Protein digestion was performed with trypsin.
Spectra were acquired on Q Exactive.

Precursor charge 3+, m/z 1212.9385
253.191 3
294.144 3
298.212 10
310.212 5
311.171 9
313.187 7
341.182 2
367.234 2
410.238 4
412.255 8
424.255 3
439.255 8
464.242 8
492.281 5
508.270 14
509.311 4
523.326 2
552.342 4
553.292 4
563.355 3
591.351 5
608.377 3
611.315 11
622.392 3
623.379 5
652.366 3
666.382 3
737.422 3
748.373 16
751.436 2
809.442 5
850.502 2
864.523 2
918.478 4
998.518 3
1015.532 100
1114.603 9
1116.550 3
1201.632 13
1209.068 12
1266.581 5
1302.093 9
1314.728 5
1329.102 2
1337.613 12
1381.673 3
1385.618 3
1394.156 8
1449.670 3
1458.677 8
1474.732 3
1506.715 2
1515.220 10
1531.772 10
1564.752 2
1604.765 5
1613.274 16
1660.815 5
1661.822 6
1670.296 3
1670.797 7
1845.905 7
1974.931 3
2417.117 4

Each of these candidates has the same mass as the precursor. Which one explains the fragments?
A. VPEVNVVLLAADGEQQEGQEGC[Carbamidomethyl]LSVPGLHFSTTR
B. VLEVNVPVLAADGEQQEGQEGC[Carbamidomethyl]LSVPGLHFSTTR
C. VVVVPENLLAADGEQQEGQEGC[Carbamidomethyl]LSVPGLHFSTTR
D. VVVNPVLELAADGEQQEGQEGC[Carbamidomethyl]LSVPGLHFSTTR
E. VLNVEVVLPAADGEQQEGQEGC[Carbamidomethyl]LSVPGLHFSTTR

(D)

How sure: 99%
Peak labels:
* 1015.532 = y9
* 1613.274 = y30^2
* 748.373 = y6
* 508.270 = y9^2
* 1201.632 = y11
* 1209.068 = y22^2
* 1337.613 = y25^2
* 611.315 = y5
* 1531.772 = y14
* 298.212 = b3
* 1515.220 = y28^2
* 1302.093 = y24^2
* 1114.603 = y10
* 311.171 = internal-VNP
* 439.255 = internal-PVLE
* 1458.677 = y27^2
* 1394.156 = y26^2
* 412.255 = b4
* 464.242 = y4
* 1845.905 = y17
* 1670.797 = y31^2+i
* 313.187 = internal-VVN
* 1661.822 = y15+i
* 1266.581 = y23^2
* 591.351 = b6-17
* 1604.765 = y30-17^2
* 1660.815 = y15
* 1314.728 = y12
* 492.281 = b5-17
* 623.379 = internal-PVLELA
* 310.212 = internal-PVL
* 552.342 = internal-PVLEL
* 410.238 = internal-VVNP
* 509.311 = b5
* 918.478 = y8
* 2417.117 = y22
* 424.255 = internal-NPVL
* 1974.931 = y18
* 1670.296 = y31^2
* 608.377 = b6
* 1449.670 = y27-18^2
* 850.502 = b8
* 1564.752 = y29^2
* 1506.715 = y28-17^2
* 367.234 = internal-VPGL
* 1329.102 = y25-17^2
* 341.182 = internal-SVPG